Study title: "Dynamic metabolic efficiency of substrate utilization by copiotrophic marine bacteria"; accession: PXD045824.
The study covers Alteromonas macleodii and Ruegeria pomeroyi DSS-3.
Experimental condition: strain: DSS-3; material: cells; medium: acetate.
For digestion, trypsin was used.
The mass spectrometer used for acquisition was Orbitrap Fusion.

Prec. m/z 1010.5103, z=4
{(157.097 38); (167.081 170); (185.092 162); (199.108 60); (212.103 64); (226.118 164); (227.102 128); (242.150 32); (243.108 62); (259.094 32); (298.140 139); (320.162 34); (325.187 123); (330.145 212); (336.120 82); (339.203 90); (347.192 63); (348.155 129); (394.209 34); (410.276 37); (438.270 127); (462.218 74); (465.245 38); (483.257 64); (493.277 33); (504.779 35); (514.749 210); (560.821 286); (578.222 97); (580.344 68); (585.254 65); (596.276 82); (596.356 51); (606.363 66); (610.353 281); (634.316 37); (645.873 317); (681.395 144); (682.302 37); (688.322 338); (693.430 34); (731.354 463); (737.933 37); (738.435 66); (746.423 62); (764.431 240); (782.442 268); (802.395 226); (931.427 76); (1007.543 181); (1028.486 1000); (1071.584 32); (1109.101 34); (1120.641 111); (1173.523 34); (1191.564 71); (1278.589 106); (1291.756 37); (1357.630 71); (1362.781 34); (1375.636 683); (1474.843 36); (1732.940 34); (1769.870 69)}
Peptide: LPNISASVPQLVAAIEELQNQGYDIPSYPEAPATDAEK
ID confidence: 90%
Competing matches: none in contention
PTMs: none
Elemental formula: C179H280N44O62
Theoretical neutral mass: 4038.0110 Da
Precursor error: +0.3 ppm
Intensity explained: 77%
Cleavages seen: 16 of 37
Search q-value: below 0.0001
Protein match: Isocitrate dehydrogenase [NADP] (icd, Q5LKR6)
Residues: 86-123
Species: Ruegeria pomeroyi
Order not fixed by the main ion series: L1-N3, S5-V8, P9-Q10, V12-I15, L18-I25, P32-T34, A36-K38
Peak identities: internal PS-CO at 157.10; internal PS-H2O at 167.08; internal PS at 185.09; internal PE-CO at 199.11; internal PN at 212.10; internal PQ at 226.12; internal PE at 227.10; internal QL at 242.15; internal QN at 243.11; internal EE at 259.09; internal PEA at 298.14; b3+ at 325.19; internal PSY-H2O at 330.15; internal GYD at 336.12; internal PQL at 339.20; y3+ at 347.19; internal PSY at 348.16; a4+ at 410.28; b4+ at 438.27; y4+ at 462.22; internal PNISA at 483.26; y10++ at 514.75; internal PQLVAA at 580.34; internal PATDAE at 585.25; y11++ at 596.28; y13++ at 688.32; y7+ at 731.35; b8-H2O+ at 764.43; b8+ at 782.44; y8+ at 802.40; y9+ at 931.43; b10+ at 1007.54; y10+ at 1028.49; b11+ at 1120.64; y11-H2O+ at 1173.52; y11+ at 1191.56; y12+ at 1278.59; y13-H2O+ at 1357.63; y13+ at 1375.64; b15+ at 1474.84; b17+ at 1732.94